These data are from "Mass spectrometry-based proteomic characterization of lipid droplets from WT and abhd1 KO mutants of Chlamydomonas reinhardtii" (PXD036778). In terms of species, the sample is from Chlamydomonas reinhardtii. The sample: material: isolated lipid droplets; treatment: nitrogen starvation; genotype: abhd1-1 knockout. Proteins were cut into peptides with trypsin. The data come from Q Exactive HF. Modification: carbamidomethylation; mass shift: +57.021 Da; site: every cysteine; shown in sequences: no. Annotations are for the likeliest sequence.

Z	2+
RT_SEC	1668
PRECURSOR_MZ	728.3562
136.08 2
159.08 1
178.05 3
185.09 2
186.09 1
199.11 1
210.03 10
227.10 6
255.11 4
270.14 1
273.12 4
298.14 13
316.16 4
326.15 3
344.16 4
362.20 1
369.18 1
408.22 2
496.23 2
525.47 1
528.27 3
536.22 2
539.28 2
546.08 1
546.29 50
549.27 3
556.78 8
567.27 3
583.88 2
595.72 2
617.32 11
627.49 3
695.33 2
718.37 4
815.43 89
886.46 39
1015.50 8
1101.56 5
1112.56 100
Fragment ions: 362.20 (y4+), 546.29 (y6+), 617.32 (y7+), 718.37 (y8+), 815.43 (y9+), 408.22 (y9++), 886.46 (y10+), 1015.50 (y11+), 1112.56 (y12+), 556.78 (y12++), 159.08 (b2+), 273.12 (b4+), 344.16 (b5+), 528.27 (y6-H2O+), 255.11 (b4-H2O+), 326.15 (b5-H2O+), 316.16 (a5+), 185.09 (internal PS), 186.09 (internal AGG), 199.11 (internal PT), 227.10 (internal PE), 270.14 (internal APT), 298.14 (internal APE), 369.18 (internal APEA)
Proposed peptide: SAGGAPEAPTAPSASGK 99%
Molecular formula: C60H98N18O24; Calculated monoisotopic mass: 1454.7001 Da; Intensity explained: 89%; Bond coverage: 10 of 16; Source protein: Uncharacterized protein (CHLRE_12g525150v5, A0A2K3D4C3); Species: Chlamydomonas reinhardtii; Measured neutral mass: 1454.698 Da; Order taken from the database: S1-A2, P12-S13, A14-K17